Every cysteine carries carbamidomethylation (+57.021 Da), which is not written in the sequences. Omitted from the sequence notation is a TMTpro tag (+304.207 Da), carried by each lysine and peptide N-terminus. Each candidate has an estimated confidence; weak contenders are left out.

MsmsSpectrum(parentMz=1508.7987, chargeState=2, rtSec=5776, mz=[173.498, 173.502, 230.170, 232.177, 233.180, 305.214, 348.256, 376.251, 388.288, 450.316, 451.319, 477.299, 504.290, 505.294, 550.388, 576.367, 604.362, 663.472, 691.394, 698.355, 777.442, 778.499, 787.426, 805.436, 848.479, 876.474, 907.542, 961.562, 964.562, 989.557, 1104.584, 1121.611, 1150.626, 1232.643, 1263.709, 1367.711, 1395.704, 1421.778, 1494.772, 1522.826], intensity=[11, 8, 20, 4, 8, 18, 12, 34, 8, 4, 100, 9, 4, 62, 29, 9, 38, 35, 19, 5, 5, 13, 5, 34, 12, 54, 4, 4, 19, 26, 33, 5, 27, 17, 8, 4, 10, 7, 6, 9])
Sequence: AEVSNAIDQYVTGTIGEGEDLVK
How sure: confident
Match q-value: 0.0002
Source protein: Bifunctional purine biosynthesis protein ATIC (Atic, O35567)
Location: 485-507
Measured neutral mass: 3015.583 Da
Residues the ladder does not order: G13-T14, G16-E17
Peak assignments:
305.21,whole tag
348.26,a1
376.25,b1
451.32,y1
477.30,a2
505.29,b2
550.39,y2
576.37,a3
604.36,b3
663.47,y3
691.39,b4
777.44,a5
778.50,y4
787.43,b5-H2O
805.44,b5
848.48,a6
876.47,b6
907.54,y5
961.56,a7
964.56,y6
989.56,b7
1104.58,b8
1150.63,y8
1232.64,b9
1263.71,y9
1367.71,a10
1395.70,b10
1421.78,y11
1494.77,b11
1522.83,y12

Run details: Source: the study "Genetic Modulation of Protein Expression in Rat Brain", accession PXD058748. In terms of species, the sample is from Rattus norvegicus. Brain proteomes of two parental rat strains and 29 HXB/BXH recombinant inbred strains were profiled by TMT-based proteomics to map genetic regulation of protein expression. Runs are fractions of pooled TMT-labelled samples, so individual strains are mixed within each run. Recorded for this sample: material: whole brain. Digestion was done with trypsin. Spectra were acquired by HCD fragmentation; the instrument was Orbitrap Fusion.